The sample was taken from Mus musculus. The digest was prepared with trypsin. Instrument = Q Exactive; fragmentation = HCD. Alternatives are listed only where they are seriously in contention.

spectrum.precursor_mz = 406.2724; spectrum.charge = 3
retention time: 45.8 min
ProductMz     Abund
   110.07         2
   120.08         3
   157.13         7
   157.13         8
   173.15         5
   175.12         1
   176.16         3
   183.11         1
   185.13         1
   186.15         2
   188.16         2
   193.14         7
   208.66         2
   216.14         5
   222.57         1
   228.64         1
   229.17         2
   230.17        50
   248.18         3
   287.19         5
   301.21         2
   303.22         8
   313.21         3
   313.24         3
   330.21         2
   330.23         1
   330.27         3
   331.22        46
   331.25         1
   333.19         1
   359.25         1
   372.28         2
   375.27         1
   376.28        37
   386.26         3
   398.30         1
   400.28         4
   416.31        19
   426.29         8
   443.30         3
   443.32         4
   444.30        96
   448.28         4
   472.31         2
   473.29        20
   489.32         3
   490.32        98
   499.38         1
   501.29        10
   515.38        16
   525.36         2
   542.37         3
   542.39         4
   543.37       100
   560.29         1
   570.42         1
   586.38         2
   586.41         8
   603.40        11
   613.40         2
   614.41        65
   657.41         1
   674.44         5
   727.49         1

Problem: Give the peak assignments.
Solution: {"y1": 376.28, "y2": 490.32, "y3": 603.40, "y4": 674.44, "b1": 331.22, "b2": 444.30, "b3": 543.37, "b4": 614.41, "b5": 727.49, "y1-NH3": 359.25, "y2-H2O": 472.31, "y2-NH3": 473.29, "y3-NH3": 586.38, "y4-NH3": 657.41, "b2-H2O": 426.29, "b3-H2O": 525.36, "a1": 303.22, "a2": 416.31, "a3": 515.38, "a4": 586.41, "internal AI-CO": 157.13, "internal AI": 185.13, "intact tag": 230.17}

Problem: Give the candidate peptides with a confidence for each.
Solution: {"[TMT6plex]-TIVAINK[TMT6plex]": "99%"}

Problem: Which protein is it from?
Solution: Electron transfer flavoprotein subunit alpha, mitochondrial (Etfa, Q99LC5), residues 295 to 301.

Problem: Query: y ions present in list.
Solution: y1, y2, y3 and y4.

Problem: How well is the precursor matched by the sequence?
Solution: Referenced to the computed m/z of 406.2725, the error is -0.2 ppm.

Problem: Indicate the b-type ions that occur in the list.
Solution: b1, b2, b3, b4 and b5.